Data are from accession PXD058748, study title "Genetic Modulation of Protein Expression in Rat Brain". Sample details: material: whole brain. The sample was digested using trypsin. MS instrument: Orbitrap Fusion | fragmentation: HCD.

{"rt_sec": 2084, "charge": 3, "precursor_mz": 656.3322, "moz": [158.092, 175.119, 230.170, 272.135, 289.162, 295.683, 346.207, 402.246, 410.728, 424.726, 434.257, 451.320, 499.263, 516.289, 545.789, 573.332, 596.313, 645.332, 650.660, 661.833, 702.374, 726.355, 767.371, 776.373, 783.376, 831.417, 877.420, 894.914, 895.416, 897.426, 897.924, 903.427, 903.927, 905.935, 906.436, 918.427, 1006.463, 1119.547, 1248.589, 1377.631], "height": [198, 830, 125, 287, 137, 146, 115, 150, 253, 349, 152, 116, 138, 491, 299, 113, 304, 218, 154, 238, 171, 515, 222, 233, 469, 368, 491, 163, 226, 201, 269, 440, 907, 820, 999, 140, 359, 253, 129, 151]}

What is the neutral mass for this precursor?
1965.975 Da, which is the difference m/z − 1.00728 multiplied by 3.

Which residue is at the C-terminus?
The residue is arginine (R).

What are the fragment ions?
y1 (175.12), y2 (289.16), y3 (402.25), y4 (516.29), y5 (645.33), y6 (776.37), y7 (877.42), y8 (1006.46), y9 (1119.55), y10 (1248.59), y11 (1377.63), y12^2 (767.37), b1 (434.26), b2^2 (295.68), b4^2 (424.73), b6^2 (545.79), b7^2 (596.31), b8^2 (661.83), b9^2 (726.36), b10^2 (783.38), y1-NH3 (158.09), y2-NH3 (272.14), y4-NH3 (499.26), b2-NH3 (573.33), b3-NH3 (702.37), b4-NH3 (831.42), precursor-NH3^3 (650.66)

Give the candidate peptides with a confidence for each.
[TMTpro]-EREEIETMENLNR
Probability correct: 99%